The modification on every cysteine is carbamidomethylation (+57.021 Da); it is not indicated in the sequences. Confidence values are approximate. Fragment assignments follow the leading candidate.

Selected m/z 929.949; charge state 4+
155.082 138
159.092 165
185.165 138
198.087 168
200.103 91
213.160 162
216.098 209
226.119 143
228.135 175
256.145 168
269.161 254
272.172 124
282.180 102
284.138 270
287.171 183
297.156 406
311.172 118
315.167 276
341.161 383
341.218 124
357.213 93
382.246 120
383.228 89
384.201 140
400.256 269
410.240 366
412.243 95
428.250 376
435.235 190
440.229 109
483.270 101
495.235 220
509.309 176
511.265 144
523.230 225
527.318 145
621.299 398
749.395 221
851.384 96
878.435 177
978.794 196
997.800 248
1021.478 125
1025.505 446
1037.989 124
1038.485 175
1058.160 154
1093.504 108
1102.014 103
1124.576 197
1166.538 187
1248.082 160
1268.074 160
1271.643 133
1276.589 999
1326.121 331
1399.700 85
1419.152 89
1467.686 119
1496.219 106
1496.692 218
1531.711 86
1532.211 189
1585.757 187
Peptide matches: no confident match
Observed mass: 3715.767 Da

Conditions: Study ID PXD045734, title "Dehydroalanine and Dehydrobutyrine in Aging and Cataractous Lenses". The sample comes from Homo sapiens. Sample conditions: material: lens fiber cells; extract: urea-insoluble fraction. The protease here was trypsin. Fragmentation: HCD; instrument: Q Exactive.